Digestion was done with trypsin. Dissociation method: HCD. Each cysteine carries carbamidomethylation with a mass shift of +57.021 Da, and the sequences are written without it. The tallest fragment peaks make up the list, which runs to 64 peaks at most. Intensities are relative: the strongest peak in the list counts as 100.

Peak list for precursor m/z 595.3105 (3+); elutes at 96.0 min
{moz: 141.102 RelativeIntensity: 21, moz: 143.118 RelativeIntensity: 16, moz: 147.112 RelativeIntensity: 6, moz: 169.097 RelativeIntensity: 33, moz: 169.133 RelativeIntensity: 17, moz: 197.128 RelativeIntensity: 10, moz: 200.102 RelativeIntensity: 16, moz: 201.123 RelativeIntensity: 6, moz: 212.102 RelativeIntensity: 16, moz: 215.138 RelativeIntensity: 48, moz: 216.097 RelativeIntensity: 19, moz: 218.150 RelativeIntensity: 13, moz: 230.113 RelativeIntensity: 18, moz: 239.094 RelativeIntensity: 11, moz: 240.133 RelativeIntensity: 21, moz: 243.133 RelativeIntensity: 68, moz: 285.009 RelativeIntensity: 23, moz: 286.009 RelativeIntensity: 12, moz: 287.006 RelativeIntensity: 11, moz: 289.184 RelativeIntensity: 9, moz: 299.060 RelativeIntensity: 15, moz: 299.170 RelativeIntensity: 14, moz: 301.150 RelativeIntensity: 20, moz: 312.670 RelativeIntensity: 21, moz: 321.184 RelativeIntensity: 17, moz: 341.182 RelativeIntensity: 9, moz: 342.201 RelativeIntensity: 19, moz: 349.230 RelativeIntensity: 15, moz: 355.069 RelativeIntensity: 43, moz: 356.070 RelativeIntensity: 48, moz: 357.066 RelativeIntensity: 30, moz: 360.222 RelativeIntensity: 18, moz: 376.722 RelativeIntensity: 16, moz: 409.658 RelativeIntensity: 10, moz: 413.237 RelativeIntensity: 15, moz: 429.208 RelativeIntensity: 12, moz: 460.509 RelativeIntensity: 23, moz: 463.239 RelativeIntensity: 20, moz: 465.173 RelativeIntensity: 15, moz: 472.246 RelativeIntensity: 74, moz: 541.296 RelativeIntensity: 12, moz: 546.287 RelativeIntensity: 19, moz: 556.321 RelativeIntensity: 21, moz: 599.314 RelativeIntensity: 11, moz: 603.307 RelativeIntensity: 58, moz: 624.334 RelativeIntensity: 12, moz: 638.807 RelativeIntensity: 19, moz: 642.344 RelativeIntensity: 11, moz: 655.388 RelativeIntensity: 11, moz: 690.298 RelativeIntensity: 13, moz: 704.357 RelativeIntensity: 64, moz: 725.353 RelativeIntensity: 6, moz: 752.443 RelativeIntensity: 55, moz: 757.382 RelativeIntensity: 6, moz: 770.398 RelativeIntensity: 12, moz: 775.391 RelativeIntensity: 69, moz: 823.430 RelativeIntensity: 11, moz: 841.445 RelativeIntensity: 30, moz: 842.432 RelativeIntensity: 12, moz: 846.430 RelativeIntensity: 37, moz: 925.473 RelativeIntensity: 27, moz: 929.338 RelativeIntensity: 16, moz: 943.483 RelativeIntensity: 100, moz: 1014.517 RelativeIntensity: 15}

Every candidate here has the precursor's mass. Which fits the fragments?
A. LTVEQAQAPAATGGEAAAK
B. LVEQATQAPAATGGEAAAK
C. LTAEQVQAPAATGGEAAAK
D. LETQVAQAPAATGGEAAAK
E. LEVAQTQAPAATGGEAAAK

E, LEVAQTQAPAATGGEAAAK.

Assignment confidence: very strong, 99%
Matched peaks: 147.112 = y1 | 218.150 = y2 | 289.184 = y3 | 360.222 = y4 | 546.287 = y6 | 603.307 = y7 | 704.357 = y8 | 775.391 = y9 | 846.430 = y10 | 943.483 = y11 | 472.246 = y11^2 | 1014.517 = y12 | 243.133 = b2 | 342.201 = b3 | 413.237 = b4 | 541.296 = b5 | 642.344 = b6 | 770.398 = b7 | 841.445 = b8 | 201.123 = y2-NH3 | 757.382 = y9-H2O | 925.473 = y11-H2O | 463.239 = y11-H2O^2 | 624.334 = b6-H2O | 823.430 = b8-H2O | 215.138 = a2 | 141.102 = int AP-CO | 169.097 = int AP | 200.102 = int AQ | 212.102 = int QT-H2O | 216.097 = int TGG | 230.113 = int QT | 240.133 = int APA | 299.170 = int VAQ | 301.150 = int AQT | 341.182 = int PAAT | 429.208 = int AQTQ